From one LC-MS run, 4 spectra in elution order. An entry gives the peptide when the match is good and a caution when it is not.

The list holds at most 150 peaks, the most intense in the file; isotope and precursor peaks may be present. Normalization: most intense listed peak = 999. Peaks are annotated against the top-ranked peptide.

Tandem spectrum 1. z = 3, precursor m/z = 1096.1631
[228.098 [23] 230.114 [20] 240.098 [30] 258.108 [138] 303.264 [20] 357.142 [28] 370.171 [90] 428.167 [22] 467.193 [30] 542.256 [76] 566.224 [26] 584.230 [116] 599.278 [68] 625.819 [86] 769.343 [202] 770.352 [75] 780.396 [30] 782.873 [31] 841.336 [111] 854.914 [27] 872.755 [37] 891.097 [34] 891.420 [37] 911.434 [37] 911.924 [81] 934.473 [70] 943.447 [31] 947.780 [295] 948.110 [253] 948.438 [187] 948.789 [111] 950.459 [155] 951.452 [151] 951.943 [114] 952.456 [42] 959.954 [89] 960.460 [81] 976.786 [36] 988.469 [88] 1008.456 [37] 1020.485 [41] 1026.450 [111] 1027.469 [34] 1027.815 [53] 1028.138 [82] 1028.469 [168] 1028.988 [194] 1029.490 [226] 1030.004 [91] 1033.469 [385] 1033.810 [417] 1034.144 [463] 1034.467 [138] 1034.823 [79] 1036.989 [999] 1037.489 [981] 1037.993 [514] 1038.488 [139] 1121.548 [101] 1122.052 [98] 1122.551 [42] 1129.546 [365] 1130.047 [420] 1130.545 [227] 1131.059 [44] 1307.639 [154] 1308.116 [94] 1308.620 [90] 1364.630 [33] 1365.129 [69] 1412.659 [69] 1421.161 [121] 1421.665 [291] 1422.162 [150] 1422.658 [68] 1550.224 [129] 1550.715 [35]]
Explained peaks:
m/z 780.396: y8
m/z 950.459: y10
m/z 625.819: y13 2+
m/z 782.873: y16 2+
m/z 854.914: y18 2+
m/z 911.434: y19 2+
m/z 959.954: y20 2+
m/z 988.469: y21 2+
m/z 1036.989: y22 2+
m/z 1129.546: y24 2+
m/z 1307.639: y28 2+
m/z 1364.630: y30 2+
m/z 1421.161: y31 2+
m/z 1028.138: y34 3+
m/z 1412.659: y31-NH3 2+
m/z 428.167: b5-H2O
m/z 228.098: internal-P(+15.99)GG
m/z 240.098: internal-GSP(+15.99)-H2O
m/z 258.108: internal-GSP(+15.99)
m/z 357.142: internal-PGSD
m/z 542.256: internal-PGSDGK
m/z 960.460: y20 2+ isotope
m/z 1028.469: y34 3+ isotope
m/z 1037.489: y22 2+ isotope
m/z 1037.993: y22 2+ 2nd isotope
m/z 1038.488: y22 2+ 3rd isotope
m/z 1130.047: y24 2+ isotope
m/z 1130.545: y24 2+ 2nd isotope
m/z 1365.129: y30 2+ isotope
m/z 1421.665: y31 2+ isotope
m/z 1422.162: y31 2+ 2nd isotope
m/z 1422.658: y31 2+ 3rd isotope
ID: GM(+15.99)PGSP(+15.99)GGPGSDGKPGPP(+15.99)GSQGESGRP(+15.99)GPP(+15.99)GPSGPR [outside chance] / GMP(+15.99)GSP(+15.99)GGPGSDGKPGPP(+15.99)GSQGESGRP(+15.99)GP(+15.99)PGPSGPR [outside chance]
The peaks do not settle the modification site.
Measured neutral mass: 3285.467 Da

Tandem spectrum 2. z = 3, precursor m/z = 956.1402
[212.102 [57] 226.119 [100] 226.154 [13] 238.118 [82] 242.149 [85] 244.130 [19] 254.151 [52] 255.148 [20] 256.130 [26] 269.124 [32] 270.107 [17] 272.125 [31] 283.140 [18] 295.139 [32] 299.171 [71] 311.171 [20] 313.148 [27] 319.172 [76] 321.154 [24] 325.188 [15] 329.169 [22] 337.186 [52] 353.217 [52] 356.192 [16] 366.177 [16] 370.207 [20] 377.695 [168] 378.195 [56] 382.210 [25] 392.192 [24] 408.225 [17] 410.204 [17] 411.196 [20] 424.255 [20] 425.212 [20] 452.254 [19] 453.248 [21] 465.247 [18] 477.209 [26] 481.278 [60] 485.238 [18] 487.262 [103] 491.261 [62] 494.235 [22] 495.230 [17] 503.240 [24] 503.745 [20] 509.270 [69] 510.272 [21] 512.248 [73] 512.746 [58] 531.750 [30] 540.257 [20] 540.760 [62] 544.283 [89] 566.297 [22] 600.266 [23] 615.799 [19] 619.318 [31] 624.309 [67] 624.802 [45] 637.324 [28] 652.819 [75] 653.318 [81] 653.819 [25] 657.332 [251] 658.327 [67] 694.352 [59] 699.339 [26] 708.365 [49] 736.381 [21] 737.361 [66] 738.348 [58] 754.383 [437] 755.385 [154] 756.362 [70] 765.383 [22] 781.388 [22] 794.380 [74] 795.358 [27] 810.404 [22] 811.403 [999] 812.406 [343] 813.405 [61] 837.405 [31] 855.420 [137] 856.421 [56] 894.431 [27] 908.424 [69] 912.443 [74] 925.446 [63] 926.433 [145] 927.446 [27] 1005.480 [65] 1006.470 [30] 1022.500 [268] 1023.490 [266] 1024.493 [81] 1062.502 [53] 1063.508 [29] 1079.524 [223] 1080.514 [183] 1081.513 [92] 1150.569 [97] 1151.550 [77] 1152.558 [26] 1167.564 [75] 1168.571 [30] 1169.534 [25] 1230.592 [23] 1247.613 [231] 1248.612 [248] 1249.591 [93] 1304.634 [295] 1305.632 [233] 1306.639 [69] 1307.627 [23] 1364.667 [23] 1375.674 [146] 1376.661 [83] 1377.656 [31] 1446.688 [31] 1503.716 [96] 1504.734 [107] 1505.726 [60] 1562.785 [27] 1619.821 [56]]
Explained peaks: none made
ID: unassigned
Measured neutral mass: 2865.399 Da

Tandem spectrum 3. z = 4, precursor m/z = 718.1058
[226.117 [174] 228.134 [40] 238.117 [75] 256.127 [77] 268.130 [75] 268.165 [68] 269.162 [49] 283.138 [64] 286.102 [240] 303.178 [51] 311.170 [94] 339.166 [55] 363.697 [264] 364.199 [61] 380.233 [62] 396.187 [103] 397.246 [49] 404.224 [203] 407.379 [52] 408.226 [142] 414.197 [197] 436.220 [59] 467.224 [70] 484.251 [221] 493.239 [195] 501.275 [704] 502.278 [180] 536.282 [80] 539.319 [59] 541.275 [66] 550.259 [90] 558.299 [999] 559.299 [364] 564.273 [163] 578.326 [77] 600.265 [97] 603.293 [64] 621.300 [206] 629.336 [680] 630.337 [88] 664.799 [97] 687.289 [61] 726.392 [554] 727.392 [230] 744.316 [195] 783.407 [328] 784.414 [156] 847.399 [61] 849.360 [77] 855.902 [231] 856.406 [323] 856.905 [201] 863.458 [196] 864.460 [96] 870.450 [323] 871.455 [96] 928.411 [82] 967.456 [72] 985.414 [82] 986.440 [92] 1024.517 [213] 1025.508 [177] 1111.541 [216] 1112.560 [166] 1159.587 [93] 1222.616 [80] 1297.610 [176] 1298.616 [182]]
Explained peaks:
m/z 303.178: y3
m/z 404.224: y4
m/z 501.275: y5
m/z 558.299: y6
m/z 629.336: y7
m/z 726.392: y8
m/z 363.697: y8 2+
m/z 783.407: y9
m/z 870.450: y10
m/z 484.251: y11 2+
m/z 1024.517: y12
m/z 1111.541: y13
m/z 1297.610: y15
m/z 855.902: y19 2+
m/z 539.319: b6
m/z 863.458: b10
m/z 541.275: y6-NH3
m/z 847.399: y19-NH3 2+
m/z 311.170: b4-H2O
m/z 408.226: b5-H2O
m/z 578.326: b7-H2O
m/z 226.117: internal-GPA
m/z 238.117: internal-TGP-H2O
m/z 256.127: internal-TGP
m/z 268.130: internal-GPP(+15.99)
m/z 268.165: internal-GPI
m/z 283.138: internal-GPAG
m/z 286.102: internal-P(+15.99)GD
m/z 339.166: internal-P(+15.99)GPA
m/z 396.187: internal-P(+15.99)GPAG
m/z 414.197: internal-P(+15.99)GDK
m/z 436.220: internal-PP(+15.99)GPA
m/z 467.224: internal-P(+15.99)GPAGA
m/z 493.239: internal-PP(+15.99)GPAG
m/z 600.265: internal-P(+15.99)GDKGE
m/z 364.199: y8 2+ isotope
m/z 502.278: y5 isotope
m/z 559.299: y6 isotope
m/z 630.337: y7 isotope
m/z 727.392: y8 isotope
m/z 784.414: y9 isotope
m/z 856.406: y19 2+ isotope
m/z 856.905: y19 2+ 2nd isotope
m/z 864.460: b10 isotope
m/z 871.455: y10 isotope
m/z 1298.616: y15 isotope
ID: GLTGPIGPP(+15.99)GPAGAP(+15.99)GDKGESGPSGPAGPTGAR [favoured]
Measured neutral mass: 2868.394 Da

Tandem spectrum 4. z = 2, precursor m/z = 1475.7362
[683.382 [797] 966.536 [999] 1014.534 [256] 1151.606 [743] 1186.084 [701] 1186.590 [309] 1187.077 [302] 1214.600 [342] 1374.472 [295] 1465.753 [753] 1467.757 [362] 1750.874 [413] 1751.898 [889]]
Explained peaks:
m/z 683.382: y7
m/z 966.536: y10
m/z 1151.606: y13
m/z 1750.874: y19
m/z 1186.084: y26 2+
m/z 1214.600: y27 2+
m/z 1186.590: y26 2+ isotope
ID: GPTGPIGPP(+15.99)GPAGQP(+15.99)GDKGEGGAP(+15.99)GLP(+15.99)GIAGPR [outside chance]
Measured neutral mass: 2949.458 Da

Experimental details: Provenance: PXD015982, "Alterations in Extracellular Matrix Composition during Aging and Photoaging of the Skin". The sample was taken from Homo sapiens. The sample: material: skin, hip. Enzyme used for proteolysis: trypsin. Source instrument: LTQ Orbitrap Velos.